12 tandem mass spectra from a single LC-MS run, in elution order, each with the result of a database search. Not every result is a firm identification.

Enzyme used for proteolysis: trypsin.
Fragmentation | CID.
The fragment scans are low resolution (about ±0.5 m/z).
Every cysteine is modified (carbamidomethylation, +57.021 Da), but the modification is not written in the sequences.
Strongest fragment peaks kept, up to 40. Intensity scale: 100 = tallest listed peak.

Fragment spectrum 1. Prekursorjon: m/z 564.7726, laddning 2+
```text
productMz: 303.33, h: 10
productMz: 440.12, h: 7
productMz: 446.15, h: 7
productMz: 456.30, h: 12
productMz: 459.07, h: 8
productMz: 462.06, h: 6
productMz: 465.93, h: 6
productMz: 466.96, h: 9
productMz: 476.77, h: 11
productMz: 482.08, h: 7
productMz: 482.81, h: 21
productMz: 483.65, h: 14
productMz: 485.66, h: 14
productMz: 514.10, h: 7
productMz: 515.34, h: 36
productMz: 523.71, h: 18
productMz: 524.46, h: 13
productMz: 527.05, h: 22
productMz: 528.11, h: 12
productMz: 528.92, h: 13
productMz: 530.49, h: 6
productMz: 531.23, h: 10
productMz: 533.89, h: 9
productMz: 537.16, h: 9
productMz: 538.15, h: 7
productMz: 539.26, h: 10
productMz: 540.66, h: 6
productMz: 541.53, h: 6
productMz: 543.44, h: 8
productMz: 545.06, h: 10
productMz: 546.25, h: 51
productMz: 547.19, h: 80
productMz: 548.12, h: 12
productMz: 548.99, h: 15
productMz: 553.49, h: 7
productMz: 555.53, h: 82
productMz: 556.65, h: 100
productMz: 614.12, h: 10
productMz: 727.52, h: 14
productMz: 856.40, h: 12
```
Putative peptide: SANELSSHQR, probability 0.99
Modifications: none; Precursor mass error: -1.2 ppm; Matched intensity: 41%; Bond coverage: 6 of 9; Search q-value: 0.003; Measured neutral mass: 1127.531 Da
Matched peaks: {"y2+": 303.33, "y3+": 440.12, "b5+": 515.34, "y4+": 527.05, "precursor-H2O++": 555.53, "precursor-NH3++": 556.65, "y5+": 614.12, "y6+": 727.52, "y7+": 856.40}

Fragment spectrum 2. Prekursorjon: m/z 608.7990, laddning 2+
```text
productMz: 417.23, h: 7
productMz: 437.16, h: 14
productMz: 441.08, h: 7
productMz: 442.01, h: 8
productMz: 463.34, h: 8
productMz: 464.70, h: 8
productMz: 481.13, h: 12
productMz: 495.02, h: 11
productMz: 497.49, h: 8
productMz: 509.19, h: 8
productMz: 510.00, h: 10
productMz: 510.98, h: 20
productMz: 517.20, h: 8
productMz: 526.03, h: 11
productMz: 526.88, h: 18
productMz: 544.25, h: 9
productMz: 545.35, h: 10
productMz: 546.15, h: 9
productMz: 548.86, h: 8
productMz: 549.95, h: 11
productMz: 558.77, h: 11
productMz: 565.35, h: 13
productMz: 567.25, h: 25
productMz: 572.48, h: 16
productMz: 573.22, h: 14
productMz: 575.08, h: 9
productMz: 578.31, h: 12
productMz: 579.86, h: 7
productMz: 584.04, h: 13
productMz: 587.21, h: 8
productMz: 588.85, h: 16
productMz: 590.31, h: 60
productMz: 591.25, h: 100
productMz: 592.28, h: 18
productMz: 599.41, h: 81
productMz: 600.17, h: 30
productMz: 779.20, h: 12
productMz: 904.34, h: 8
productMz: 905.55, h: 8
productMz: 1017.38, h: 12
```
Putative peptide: AQIEAEASNQR, probability 0.90
Modifications: none; Precursor mass error: -0.8 ppm; Matched intensity: 18%; Bond coverage: 5 of 10; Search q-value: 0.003; Measured neutral mass: 1215.583 Da
Matched peaks: {"y3+": 417.23, "b4+": 442.01, "y5+": 575.08, "precursor-H2O++": 599.41, "y8+": 904.34, "y9+": 1017.38}

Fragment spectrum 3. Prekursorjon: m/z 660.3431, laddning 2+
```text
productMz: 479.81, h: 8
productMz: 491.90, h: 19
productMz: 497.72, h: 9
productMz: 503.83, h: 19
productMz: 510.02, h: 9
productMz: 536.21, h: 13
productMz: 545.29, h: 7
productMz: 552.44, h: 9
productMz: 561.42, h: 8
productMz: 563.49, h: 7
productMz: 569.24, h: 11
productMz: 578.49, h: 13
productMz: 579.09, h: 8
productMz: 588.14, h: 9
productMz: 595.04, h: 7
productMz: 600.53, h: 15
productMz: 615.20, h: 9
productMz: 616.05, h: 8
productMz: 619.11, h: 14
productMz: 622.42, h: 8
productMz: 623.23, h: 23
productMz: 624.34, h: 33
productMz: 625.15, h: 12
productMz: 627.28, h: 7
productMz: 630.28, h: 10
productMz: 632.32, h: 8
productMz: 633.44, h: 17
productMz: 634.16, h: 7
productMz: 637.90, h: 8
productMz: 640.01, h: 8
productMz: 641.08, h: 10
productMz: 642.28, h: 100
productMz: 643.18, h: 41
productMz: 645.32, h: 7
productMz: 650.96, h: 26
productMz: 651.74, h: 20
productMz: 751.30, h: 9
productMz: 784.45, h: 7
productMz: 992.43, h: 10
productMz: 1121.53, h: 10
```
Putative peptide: VVEQLQSGSASSK, probability 0.90
Modifications: none; Precursor mass error: -0.9 ppm; Matched intensity: 16%; Bond coverage: 5 of 12; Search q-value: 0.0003; Measured neutral mass: 1318.672 Da
Matched peaks: {"y6+": 536.21, "y11++": 561.42, "b5+": 569.24, "y7+": 623.23, "y8+": 751.30, "b7+": 784.45, "y10+": 992.43, "y11+": 1121.53}

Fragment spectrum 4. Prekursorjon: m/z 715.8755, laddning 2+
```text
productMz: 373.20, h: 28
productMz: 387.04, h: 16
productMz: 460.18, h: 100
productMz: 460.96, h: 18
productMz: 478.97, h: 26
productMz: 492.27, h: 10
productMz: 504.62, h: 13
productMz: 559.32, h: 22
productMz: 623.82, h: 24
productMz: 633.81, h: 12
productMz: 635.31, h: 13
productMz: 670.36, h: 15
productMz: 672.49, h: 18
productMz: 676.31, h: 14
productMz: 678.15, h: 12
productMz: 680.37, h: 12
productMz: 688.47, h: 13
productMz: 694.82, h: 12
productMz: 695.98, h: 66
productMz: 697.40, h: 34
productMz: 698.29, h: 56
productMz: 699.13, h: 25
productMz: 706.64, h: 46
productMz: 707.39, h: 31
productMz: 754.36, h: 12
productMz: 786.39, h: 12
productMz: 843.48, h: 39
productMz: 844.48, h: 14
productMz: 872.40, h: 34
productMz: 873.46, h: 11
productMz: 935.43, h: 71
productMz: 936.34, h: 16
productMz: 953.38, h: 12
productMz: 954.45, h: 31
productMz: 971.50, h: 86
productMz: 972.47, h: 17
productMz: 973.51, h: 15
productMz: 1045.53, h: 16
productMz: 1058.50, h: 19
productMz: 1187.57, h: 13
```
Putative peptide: LASGMQGNLVSPTR, probability 0.99
Modifications: none; Precursor mass error: +1.2 ppm; Matched intensity: 49%; Bond coverage: 7 of 13; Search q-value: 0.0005; Measured neutral mass: 1429.736 Da
Matched peaks: {"y3+": 373.20, "y4+ or b5+": 460.18, "y5+": 559.32, "y12++": 623.82, "y6+": 672.49, "precursor-H2O++": 706.64, "y7+": 786.39, "y8+": 843.48, "y8+ isotope": 844.48, "b9+": 872.40, "b9+ isotope": 873.46, "b10-H2O+": 953.38, "b10-NH3+ or y9-NH3+": 954.45, "y9+": 971.50, "y9+ isotope": 972.47, "b11+": 1058.50}

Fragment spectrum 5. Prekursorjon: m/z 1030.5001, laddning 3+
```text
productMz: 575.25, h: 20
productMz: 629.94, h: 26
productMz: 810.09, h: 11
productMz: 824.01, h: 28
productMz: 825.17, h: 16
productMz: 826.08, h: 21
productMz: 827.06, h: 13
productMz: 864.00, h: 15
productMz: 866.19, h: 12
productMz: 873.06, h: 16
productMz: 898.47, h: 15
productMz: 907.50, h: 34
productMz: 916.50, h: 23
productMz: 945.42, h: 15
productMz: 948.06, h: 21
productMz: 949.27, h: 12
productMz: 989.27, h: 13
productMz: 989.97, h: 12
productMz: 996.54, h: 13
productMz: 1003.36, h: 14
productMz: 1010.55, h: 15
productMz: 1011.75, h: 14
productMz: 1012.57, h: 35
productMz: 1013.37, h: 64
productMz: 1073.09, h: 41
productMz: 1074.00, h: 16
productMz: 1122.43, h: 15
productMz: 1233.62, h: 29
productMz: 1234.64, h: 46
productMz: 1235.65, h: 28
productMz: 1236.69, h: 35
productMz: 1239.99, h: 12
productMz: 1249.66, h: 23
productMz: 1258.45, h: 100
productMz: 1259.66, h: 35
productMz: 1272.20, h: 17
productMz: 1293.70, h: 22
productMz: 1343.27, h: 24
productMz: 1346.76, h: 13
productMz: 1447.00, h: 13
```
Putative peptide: SATSTVAEVVPQKDTETSPADETAVAVEEK, probability 0.90
Modifications: none; Precursor mass error: -4.9 ppm; Matched intensity: 43%; Bond coverage: 8 of 29; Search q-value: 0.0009; Measured neutral mass: 3088.478 Da
Matched peaks: {"y5+": 575.25, "y12++": 629.94, "b17-H2O++": 864.00, "b17++": 873.06, "b18-H2O++": 907.50, "b18++": 916.50, "b10+": 945.42, "y20++": 1073.09, "b22++ or y21++": 1122.43, "y23++": 1236.69, "y12+ or b25++": 1258.45, "y24++": 1272.20, "b26++": 1293.70, "b27++": 1343.27}

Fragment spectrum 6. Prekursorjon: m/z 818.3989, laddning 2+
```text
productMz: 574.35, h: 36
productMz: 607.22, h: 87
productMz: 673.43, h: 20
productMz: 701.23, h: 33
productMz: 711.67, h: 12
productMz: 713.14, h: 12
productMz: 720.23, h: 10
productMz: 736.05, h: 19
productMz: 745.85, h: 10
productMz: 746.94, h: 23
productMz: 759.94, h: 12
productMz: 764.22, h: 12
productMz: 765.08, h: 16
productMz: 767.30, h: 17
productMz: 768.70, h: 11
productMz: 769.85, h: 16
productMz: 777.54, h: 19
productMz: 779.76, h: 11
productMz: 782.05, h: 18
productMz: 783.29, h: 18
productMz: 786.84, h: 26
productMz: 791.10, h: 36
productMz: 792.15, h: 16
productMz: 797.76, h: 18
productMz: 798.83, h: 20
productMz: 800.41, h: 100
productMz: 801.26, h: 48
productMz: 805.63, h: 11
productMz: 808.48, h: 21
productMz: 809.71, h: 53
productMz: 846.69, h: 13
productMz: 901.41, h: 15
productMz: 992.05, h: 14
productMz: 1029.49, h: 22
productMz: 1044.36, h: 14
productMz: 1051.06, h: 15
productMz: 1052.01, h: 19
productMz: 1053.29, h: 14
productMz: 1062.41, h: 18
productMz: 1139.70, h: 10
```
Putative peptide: GSDM[+15.9949]SLQDIVAQDIK, probability 0.90
Modifications: oxidation on M4; Precursor mass error: +0.7 ppm; Matched intensity: 29%; Bond coverage: 4 of 14; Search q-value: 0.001; Measured neutral mass: 1634.783 Da
Matched peaks: {"y5+": 574.35, "b6+": 607.22, "y6+": 673.43, "precursor-H2O++": 809.71, "y8+": 901.41, "y9+": 1029.49, "b10-H2O+": 1044.36, "b10+": 1062.41}

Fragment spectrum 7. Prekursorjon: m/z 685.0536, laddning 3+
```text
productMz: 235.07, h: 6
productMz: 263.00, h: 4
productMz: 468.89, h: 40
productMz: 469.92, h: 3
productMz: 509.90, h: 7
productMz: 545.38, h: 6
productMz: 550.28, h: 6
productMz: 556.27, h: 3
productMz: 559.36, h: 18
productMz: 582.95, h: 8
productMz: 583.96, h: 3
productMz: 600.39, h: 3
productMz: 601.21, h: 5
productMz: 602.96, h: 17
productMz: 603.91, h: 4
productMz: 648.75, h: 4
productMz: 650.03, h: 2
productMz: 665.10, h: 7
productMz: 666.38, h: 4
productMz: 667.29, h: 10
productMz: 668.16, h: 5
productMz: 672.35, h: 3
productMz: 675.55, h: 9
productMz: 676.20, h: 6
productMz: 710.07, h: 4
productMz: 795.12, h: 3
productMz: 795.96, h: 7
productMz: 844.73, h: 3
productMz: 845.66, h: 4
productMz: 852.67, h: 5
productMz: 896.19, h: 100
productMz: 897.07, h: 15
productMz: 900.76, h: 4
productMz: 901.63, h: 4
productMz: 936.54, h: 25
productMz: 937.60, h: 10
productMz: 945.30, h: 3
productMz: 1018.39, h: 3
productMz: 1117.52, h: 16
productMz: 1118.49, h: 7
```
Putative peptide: YVSGDLFHVVPPAQAVLLK, probability 0.90
Modifications: none; Precursor mass error: -0.9 ppm; Matched intensity: 60%; Bond coverage: 5 of 18; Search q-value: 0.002; Measured neutral mass: 2052.139 Da
Matched peaks: {"a2+": 235.07, "b2+": 263.00, "y9++": 468.89, "b10++": 559.36, "y13++": 710.07, "y16++": 852.67, "y17++": 896.19, "y9+": 936.54, "y9+ isotope": 937.60, "b9+": 1018.39, "b10+": 1117.52, "b10+ isotope": 1118.49}

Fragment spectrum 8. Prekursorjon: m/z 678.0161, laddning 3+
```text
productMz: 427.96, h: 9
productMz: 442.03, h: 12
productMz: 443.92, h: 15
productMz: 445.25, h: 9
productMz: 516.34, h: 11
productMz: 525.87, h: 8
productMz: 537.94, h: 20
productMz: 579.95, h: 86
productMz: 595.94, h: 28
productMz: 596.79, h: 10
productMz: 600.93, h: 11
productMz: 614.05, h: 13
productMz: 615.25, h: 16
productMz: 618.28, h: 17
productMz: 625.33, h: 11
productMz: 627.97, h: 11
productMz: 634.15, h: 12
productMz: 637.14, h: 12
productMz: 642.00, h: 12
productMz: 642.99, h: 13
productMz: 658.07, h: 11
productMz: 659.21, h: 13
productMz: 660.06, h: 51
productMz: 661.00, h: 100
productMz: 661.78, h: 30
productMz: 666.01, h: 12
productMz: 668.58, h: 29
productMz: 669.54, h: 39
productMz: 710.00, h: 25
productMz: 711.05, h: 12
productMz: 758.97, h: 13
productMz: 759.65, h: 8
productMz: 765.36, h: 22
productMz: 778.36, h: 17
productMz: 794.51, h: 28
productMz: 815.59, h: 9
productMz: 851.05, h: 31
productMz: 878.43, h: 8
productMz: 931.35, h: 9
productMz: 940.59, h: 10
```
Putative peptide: DQTGLVSQEPVLFNDTIR, probability 0.90
Modifications: none; Precursor mass error: -0.4 ppm; Matched intensity: 12%; Bond coverage: 6 of 17; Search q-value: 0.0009; Measured neutral mass: 2031.026 Da
Matched peaks: {"y9++": 537.94, "y5+": 618.28, "y12++": 710.00, "y13++": 759.65, "y6+": 765.36, "y7+": 878.43}

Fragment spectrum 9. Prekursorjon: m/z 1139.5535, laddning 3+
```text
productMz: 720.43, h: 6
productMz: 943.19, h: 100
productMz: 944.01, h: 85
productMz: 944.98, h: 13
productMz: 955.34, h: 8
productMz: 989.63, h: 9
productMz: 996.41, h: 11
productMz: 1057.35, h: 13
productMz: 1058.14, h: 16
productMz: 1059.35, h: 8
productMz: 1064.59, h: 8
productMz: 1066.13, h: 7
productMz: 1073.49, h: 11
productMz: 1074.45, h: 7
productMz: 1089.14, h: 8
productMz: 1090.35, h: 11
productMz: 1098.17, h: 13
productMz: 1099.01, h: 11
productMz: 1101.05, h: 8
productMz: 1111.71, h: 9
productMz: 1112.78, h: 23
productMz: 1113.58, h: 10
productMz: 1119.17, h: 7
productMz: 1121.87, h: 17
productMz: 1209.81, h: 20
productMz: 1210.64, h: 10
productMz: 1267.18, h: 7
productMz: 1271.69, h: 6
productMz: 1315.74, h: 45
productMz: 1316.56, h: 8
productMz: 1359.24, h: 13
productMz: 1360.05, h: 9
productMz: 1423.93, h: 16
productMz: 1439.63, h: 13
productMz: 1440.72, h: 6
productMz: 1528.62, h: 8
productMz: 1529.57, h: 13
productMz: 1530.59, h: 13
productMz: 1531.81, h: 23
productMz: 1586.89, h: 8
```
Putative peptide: ILQSEESPDPSTDLEHAQPAPDPVLDEFLAR, probability 0.90
Modifications: none; Precursor mass error: -1.0 ppm; Matched intensity: 32%; Bond coverage: 10 of 30; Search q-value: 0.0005; Measured neutral mass: 3415.639 Da
Matched peaks: {"y13++": 720.43, "b18++": 989.63, "b20++": 1073.49, "b21++": 1121.87, "y22++": 1209.81, "y23++": 1267.18, "y11+": 1271.69, "y24++": 1315.74, "y25++": 1359.24, "y26++": 1423.93, "y13+": 1439.63, "y13+ isotope": 1440.72, "b28++": 1529.57, "y28++": 1531.81}

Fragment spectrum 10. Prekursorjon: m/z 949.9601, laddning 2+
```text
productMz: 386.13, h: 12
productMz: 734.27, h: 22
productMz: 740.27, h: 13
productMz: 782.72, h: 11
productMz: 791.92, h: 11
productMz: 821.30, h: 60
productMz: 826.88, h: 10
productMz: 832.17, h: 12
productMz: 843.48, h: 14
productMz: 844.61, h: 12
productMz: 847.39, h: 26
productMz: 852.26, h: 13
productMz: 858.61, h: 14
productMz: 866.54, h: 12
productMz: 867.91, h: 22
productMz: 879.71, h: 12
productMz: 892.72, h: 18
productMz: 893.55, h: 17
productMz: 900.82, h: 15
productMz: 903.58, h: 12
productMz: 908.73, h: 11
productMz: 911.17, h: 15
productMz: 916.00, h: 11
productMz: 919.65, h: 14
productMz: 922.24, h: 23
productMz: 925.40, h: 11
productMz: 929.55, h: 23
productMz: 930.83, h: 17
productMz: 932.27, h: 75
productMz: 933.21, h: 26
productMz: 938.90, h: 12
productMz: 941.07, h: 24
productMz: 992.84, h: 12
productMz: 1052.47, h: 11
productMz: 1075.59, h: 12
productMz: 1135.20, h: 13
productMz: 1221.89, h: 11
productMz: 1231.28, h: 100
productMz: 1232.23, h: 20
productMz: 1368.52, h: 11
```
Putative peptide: GAGISFGSFDILSDEEVR, probability 0.60
Measured neutral mass: 1897.906 Da
Matched peaks: {"b5+": 386.13, "y6+": 734.27, "y7+": 847.39, "precursor-H2O++": 941.07, "b11+": 1052.47, "y9+": 1075.59}

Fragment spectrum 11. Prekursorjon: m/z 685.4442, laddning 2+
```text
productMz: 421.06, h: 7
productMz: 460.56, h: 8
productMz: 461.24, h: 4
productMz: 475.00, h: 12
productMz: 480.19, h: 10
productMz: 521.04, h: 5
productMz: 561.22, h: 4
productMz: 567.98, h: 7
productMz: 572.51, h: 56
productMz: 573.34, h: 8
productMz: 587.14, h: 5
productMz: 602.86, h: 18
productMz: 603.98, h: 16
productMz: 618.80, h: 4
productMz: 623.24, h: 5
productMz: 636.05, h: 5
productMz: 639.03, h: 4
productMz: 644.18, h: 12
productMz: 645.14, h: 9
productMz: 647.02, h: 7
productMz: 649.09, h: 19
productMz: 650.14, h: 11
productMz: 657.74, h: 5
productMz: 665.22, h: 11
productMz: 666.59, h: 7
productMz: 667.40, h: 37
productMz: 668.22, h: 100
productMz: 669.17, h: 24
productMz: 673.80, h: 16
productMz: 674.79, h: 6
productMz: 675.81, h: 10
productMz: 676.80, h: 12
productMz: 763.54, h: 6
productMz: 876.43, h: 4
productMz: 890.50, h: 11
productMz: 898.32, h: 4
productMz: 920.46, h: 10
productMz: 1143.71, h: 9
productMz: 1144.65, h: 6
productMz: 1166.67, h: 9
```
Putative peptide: LLPVALGLLYLGK, probability 0.90
Modifications: none; Precursor mass error: -0.4 ppm; Matched intensity: 21%; Bond coverage: 5 of 12; Measured neutral mass: 1368.874 Da
Matched peaks: {"y4+": 480.19, "y11++": 572.51, "y7+": 763.54, "y8+": 876.43, "b9+": 890.50, "y11+": 1143.71, "y11+ isotope": 1144.65, "b11+": 1166.67}

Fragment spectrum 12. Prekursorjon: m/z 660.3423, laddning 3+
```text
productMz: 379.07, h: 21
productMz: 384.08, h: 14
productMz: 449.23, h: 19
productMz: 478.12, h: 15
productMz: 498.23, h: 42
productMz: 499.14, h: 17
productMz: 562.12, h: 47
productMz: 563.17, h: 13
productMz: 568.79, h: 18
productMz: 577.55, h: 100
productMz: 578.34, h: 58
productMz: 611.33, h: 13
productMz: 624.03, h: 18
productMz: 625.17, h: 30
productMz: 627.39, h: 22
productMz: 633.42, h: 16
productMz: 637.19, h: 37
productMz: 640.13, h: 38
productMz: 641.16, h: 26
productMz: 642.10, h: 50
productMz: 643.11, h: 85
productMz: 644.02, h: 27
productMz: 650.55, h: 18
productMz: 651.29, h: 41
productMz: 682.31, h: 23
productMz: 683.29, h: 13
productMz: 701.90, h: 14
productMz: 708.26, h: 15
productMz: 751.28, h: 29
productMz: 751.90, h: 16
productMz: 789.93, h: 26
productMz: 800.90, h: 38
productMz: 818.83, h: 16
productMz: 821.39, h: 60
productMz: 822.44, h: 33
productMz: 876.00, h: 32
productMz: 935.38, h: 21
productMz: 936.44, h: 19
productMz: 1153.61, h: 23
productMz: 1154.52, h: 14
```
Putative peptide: DLTAPYVDDGLIEVVGFR, probability 0.90
Modifications: none; Precursor mass error: +0.2 ppm; Matched intensity: 31%; Bond coverage: 7 of 17; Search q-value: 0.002; Measured neutral mass: 1978.005 Da
Matched peaks: {"y3+": 379.07, "y4+": 478.12, "b5+": 498.23, "b5+ isotope": 499.14, "y5+": 577.55, "b12++": 637.19, "b13++": 701.90, "b14++": 751.28, "y14++": 789.93, "b15++": 800.90, "y16++": 876.00}